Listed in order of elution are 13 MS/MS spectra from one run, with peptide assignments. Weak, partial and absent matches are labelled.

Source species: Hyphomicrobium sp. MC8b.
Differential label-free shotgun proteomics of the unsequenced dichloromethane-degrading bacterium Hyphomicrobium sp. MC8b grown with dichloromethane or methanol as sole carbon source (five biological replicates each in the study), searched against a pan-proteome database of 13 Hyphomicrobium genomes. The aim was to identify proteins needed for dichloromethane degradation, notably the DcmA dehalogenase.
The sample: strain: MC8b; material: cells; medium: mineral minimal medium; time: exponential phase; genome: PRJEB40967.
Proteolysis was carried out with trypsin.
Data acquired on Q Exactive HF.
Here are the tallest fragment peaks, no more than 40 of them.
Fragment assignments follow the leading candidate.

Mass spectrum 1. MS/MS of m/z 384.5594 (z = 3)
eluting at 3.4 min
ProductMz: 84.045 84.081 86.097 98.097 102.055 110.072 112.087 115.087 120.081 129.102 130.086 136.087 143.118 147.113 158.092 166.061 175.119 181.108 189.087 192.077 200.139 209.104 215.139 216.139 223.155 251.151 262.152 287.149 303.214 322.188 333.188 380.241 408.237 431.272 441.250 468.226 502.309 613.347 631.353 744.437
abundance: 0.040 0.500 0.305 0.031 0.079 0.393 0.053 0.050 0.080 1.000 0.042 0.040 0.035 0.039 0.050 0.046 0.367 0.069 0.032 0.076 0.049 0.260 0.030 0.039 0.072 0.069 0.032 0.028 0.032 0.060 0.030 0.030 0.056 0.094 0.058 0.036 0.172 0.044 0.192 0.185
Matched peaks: nothing assigned
Sequences that fit: unassigned

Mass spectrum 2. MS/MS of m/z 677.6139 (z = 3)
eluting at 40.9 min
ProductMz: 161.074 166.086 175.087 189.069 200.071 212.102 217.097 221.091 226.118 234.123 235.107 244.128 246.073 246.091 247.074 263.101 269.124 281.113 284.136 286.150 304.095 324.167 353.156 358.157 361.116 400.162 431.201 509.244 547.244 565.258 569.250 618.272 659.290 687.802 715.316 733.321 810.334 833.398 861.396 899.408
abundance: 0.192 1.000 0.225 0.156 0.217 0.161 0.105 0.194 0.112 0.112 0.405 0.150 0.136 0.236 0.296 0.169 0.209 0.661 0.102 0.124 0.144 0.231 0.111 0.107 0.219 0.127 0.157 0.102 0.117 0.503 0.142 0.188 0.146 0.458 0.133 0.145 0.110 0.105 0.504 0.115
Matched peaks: y1 +F = 166.086, y2 +D = 281.113, b2 +KD = 244.128, b5 +AGH = 509.244, b9 = 861.396, b9^2 = 431.201, b13^2 = 565.258, b15^2 +MG = 659.290, b16^2 +G = 687.802, b19^2 +MGG = 810.334, y2-H2O = 263.101, b2-H2O = 226.118, a9 = 833.398, internal GM-CO = 161.074, internal GM = 189.069, internal PGG = 212.102, internal GGM = 246.091, internal MD = 247.074, internal PGGG = 269.124, internal GMD = 304.095, internal AGHS = 353.156, internal GGMD = 361.116, internal PGGGM = 400.162
Sequences that fit:
- KDAGHSHGAPGGGMGGMGGMDF, 0.85
- something else, 0.15
PTMs: none; Formula: C82H123N27O28S3; Bonds covered: 9 of 21

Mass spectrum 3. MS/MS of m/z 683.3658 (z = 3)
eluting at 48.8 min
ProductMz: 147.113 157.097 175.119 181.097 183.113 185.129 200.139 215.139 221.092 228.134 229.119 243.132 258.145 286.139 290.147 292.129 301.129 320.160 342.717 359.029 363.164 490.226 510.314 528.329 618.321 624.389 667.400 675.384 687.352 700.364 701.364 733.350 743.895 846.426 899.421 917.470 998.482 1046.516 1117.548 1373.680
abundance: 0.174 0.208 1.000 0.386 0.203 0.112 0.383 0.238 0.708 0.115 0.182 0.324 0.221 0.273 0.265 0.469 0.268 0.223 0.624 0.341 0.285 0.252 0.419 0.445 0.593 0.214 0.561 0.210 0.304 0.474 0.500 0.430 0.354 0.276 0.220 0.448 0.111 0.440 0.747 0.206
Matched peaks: nothing assigned
Sequences that fit: unidentified

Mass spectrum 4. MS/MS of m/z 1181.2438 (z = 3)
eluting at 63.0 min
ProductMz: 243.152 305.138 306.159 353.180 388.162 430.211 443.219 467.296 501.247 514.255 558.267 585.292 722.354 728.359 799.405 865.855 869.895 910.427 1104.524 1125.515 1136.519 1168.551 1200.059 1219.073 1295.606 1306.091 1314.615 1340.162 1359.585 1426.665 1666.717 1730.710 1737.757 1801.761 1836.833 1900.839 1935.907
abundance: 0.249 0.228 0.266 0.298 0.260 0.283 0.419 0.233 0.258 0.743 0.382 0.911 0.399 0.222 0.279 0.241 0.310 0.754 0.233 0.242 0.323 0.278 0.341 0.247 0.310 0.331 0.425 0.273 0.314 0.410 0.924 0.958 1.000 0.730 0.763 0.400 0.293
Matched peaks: y2 +MR = 306.159, y3 +H = 443.219, y4 +A = 514.255, y5 +A = 585.292, y6 +H = 722.354, y8 +ST = 910.427, y10 +SQ = 1125.515, y12 +SM[Oxidation] = 1359.585, y16 = 1730.710, y16^2 = 865.855, y17 +A = 1801.761, y18 +V = 1900.839, y24^2 = 1200.059, y26^2 +QT = 1314.615, b8 = 799.405, y17-CH4SO = 1737.757, y18-CH4SO = 1836.833, y19-CH4SO = 1935.907, y26-NH3^2 = 1306.091, y28-NH3^2 = 1426.665, internal MQQ = 388.162, internal LGMQ = 430.211, internal MQQI = 501.247
Sequences that fit:
- AVALGMQQIQTGAASIVVAGGQESM[Oxidation]SQSTHAAHMR at M+2, 0.90
PTMs: oxidation on M25; Formula: C145H243N47O50S3; Bonds covered: 14 of 34; Source protein: Beta-ketothiolase (SAMN04488557_2762, A0A1I7NQC3); Residues: 98-132

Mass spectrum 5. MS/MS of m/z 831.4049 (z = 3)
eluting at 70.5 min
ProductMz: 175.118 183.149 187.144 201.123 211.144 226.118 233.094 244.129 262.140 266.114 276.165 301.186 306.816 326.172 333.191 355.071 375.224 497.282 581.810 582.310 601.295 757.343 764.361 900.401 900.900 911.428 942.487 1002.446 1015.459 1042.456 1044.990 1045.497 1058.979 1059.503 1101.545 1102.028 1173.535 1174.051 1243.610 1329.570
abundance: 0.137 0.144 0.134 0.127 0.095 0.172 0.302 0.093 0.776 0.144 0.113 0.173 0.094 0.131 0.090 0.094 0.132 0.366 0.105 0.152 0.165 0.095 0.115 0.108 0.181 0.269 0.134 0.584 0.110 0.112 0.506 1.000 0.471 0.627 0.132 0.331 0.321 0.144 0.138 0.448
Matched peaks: y2 +DK = 262.140, y3 +I = 375.224, y10^2 = 581.810, b5 = 601.295, b6 +Y = 764.361, b7 +F = 911.428, b8 +M = 1042.456, b11 +TAD = 1329.570, b15^2 = 900.401, b17^2 +FG = 1002.446, b18^2 +I = 1058.979, y2-H2O = 244.129, a2 = 187.144, y10^2 isotope = 582.310, b15^2 isotope = 900.900
Sequences that fit:
- TLDRDYFMTADQARDFGIIDK at M+1, 0.90
PTMs: none; Formula: C109H167N29O36S; Bonds covered: 9 of 20

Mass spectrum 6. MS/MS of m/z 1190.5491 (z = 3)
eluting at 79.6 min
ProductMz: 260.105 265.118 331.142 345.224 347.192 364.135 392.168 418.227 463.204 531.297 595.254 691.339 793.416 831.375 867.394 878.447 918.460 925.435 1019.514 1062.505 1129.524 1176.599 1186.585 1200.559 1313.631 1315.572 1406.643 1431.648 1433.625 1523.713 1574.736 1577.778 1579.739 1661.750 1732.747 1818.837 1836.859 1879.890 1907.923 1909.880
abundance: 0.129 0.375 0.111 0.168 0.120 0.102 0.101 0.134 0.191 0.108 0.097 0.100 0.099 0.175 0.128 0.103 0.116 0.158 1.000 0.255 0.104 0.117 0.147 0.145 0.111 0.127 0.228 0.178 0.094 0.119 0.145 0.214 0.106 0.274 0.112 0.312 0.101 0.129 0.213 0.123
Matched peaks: y3 +AEK = 347.192, y4 +A = 418.227, y6 +C[Carbamidomethyl]L = 691.339, y8 +SF = 925.435, y9 +H = 1062.505, y12 +NQE = 1433.625, y14 +PM = 1661.750, y14^2 = 831.375, y15 +A = 1732.747, b2 +TY = 265.118, b5 +MQA = 595.254, b13 = 1574.736, b15 +YV = 1836.859, b16 +A = 1907.923, b15-H2O = 1818.837, a16 = 1879.890, internal MQA = 331.142
Sequences that fit:
- TYMQAIGYFDRLDYVAPMNQEHSFC[Carbamidomethyl]LAAEK at M+1, 0.85
- something else, 0.15
PTMs: carbamidomethylation on C25; Formula: C159H234N40O48S3; Bonds covered: 11 of 29; Source protein: NADH-quinone oxidoreductase subunit D (nuoD, A0A1I7NG75); Residues: 57-86

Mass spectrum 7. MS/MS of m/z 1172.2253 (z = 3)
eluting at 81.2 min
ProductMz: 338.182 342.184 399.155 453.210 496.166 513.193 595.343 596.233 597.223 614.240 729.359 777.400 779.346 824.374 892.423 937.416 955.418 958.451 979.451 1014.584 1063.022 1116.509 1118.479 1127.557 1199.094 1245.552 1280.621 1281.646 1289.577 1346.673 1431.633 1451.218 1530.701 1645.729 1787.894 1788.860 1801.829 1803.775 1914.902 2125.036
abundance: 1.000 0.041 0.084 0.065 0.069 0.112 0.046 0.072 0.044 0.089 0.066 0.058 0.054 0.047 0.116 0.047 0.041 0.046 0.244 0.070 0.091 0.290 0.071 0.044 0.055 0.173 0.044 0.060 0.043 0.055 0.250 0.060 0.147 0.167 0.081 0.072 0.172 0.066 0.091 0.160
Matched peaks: y2 +YR = 338.182, y3 +D = 453.210, y5 +YI = 729.359, y6 +Y = 892.423, y7 +S = 979.451, y8 +H = 1116.509, y9 +E = 1245.552, y10 +W = 1431.633, y11 +V = 1530.701, y12 +D = 1645.729, y14 +GV = 1801.829, y15 +L = 1914.902, y17 +PI = 2125.036, y17^2 = 1063.022, y20^2 +GSK = 1199.094, y21^2 +Y = 1280.621, y24^2 +PLM = 1451.218, b6 = 614.240, b8 +PL = 824.374, b9 +M = 955.418, b10 +Y = 1118.479, b6-H2O = 596.233, b9-H2O = 937.416, internal PLM = 342.184, internal PN[Deamidated]GEN = 513.193, internal PILGVD = 595.343
Sequences that fit:
- TPN[Deamidated]GENPLMYGSKPILGVDVWEHSYYIDYR, 0.75
- TPNGEN[Deamidated]PLMYGSKPILGVDVWEHSYYIDYR, 0.15
The site of the modification is ambiguous.
Source protein: Superoxide dismutase (SAMN04488557_0734, A0A1I7MY84); Residues: 142-171

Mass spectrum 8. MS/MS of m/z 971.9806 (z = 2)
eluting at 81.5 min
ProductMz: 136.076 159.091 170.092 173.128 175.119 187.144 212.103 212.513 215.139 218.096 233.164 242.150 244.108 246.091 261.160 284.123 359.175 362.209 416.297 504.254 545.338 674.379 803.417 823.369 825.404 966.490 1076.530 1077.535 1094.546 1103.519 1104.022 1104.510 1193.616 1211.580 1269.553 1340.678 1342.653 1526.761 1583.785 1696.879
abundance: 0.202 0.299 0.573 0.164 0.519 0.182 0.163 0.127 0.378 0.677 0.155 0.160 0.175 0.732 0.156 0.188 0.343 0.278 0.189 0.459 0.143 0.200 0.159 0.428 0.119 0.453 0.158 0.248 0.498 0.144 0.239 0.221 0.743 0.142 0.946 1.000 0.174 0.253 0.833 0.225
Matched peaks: y1 +R = 175.119, y3 +KL = 416.297, y4 +E = 545.338, y5 +E = 674.379, y6 +E = 803.417, y7 +Y = 966.490, y8 +Q = 1094.546, y9 +V = 1193.616, y10 +F = 1340.678, y11 +W = 1526.761, y12 +G = 1583.785, y13 +I = 1696.879, b2 +NM = 246.091, b3 +I = 359.175, y8-H2O = 1076.530, a2 = 218.096, internal GW = 244.108, imm Y = 136.076, imm W = 159.091, y8-H2O isotope = 1077.535
Sequences that fit:
- NMIGWFVQYEEEKLR at M+1, 0.99
PTMs: none; Formula: C89H132N22O25S; Bonds covered: 12 of 14

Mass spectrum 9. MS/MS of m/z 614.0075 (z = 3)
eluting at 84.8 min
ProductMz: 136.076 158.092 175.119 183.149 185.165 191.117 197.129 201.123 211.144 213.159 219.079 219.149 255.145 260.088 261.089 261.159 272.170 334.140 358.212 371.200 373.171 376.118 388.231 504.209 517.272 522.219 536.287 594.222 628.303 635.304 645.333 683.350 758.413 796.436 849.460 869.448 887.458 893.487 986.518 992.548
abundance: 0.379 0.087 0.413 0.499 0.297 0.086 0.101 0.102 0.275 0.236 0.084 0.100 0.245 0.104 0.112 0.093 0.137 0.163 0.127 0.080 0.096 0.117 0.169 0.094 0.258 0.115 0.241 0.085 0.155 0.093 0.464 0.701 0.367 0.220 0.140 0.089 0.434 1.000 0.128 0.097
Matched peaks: y1 +R = 175.119, y2 +P = 272.170, y4 +YT = 536.287, y5 +F = 683.350, y6 +L = 796.436, y7 +P = 893.487, y8 +V = 992.548, b2 +VL = 213.159, y1-NH3 = 158.092, y2-NH3 = 255.145, a2 = 185.165, internal PL-CO = 183.149, internal VP = 197.129, internal LS = 201.123, internal PL = 211.144, internal SGD = 260.088, internal LF = 261.159, internal PLF = 358.212, internal LSGD = 373.171, imm Y = 136.076
Sequences that fit:
- VLLSGDYVVPLFYTPR at M+1, 0.99
PTMs: none; Formula: C89H135N19O23; Bonds covered: 8 of 15

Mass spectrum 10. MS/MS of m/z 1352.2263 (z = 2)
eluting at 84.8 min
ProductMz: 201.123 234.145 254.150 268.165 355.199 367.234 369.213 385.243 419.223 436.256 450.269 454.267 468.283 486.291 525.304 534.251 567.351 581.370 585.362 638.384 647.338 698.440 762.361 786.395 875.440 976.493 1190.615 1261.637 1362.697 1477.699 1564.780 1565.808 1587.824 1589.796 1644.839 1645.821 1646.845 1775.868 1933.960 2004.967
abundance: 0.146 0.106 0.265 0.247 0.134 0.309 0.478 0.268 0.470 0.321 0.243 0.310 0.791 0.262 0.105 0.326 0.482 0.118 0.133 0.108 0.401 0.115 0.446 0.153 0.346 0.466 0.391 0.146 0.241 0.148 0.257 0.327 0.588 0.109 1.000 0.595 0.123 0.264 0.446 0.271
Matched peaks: y2 +SK = 234.145, y4 +GQ = 419.223, y13 = 1362.697, y15 +PQ = 1587.824, y16 +G = 1644.839, y17 +M = 1775.868, y19 +GT = 1933.960, y20 +A = 2004.967, b2 +VT = 201.123, b4 +AL = 385.243, b5 +T = 486.291, b6 +V = 585.362, b7 +I = 698.440, b3-H2O = 254.150, b4-H2O = 367.234, b5-H2O = 468.283, b6-H2O = 567.351
Sequences that fit:
- VTALTVIAGTMGPQSATLTLDIEGQSK at M+1, 0.90
PTMs: none; Formula: C116H200N30O41S; Bonds covered: 12 of 26; Source protein: 2-isopropylmalate synthase (leuA, N0B7V7); Residues: 406-432

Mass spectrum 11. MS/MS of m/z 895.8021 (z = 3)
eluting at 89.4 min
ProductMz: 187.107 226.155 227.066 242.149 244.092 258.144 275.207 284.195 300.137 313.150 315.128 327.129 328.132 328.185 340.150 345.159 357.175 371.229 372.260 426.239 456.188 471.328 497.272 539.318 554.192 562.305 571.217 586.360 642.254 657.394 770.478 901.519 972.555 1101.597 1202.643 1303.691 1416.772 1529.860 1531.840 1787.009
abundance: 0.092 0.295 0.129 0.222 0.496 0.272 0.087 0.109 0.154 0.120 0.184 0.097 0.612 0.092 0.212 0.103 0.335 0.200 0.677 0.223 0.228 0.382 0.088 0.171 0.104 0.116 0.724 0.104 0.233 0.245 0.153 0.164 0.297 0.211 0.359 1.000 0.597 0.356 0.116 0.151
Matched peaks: y2 +KK = 275.207, y3 +P = 372.260, y4 +V = 471.328, y5 +D = 586.360, y6 +A = 657.394, y7 +I = 770.478, y8 +M = 901.519, y9 +A = 972.555, y10 +E = 1101.597, y11 +T = 1202.643, y12 +T = 1303.691, y13 +I = 1416.772, y14 +L = 1529.860, y17 +SGL = 1787.009, b3 +C[Pyro-carbamidomethyl]AL = 328.132, b4 +Q = 456.188, b5 +D = 571.217, b6 +A = 642.254, b5-NH3 = 554.192, a3 = 300.137, internal SV = 187.107, internal PK = 226.155, internal LQ = 242.149, internal QD = 244.092, internal ASV = 258.144, internal GLL = 284.195, internal QDA = 315.128, internal LQD = 357.175, internal SGLL = 371.229
Sequences that fit:
- C[Pyro-carbamidomethyl]ALQDAASVSGLLITTEAMIADVPKK, 0.70
- something else, 0.30

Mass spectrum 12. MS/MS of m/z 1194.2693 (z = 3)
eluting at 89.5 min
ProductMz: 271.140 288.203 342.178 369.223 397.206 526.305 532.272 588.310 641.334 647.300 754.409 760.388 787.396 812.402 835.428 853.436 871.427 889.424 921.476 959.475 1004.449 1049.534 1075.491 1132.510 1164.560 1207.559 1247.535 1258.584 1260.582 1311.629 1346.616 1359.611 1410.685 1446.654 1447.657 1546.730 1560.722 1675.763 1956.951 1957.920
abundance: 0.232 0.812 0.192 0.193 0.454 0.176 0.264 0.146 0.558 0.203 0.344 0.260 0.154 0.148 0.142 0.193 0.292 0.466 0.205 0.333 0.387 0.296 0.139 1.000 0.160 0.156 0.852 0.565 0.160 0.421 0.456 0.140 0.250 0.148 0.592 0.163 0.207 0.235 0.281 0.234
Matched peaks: y2 +LR = 288.203, y12 = 1346.616, y13 +T = 1447.657, y15 +DL = 1675.763, b3 +AQA = 271.140, b4 +A = 342.178, b6 +AL = 526.305
Sequences that fit:
- AQAAALGIPLTTLDETPELDLTIDGADEIDS[Formyl]DLR, 0.30
- something else, 0.70

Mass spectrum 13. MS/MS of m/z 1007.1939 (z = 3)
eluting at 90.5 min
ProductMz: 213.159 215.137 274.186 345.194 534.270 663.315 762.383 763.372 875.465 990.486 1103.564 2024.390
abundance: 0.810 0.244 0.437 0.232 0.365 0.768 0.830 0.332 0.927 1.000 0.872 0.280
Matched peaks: y2 +VR = 274.186, y4 +ME = 534.270, y5 +E = 663.315, y6 +V = 762.383, y7 +L = 875.465, y8 +D = 990.486, y9 +L = 1103.564, b2 +IV = 213.159
Sequences that fit:
- IVVFLNKC[Carbamidomethyl]DIVEDEELLDLVEMEVR, 0.50
- IVVFLNKC[Carbamidomethyl]DIVEDQELLDLVEMEVR at M+1, 0.35
Different peptides fit this precursor.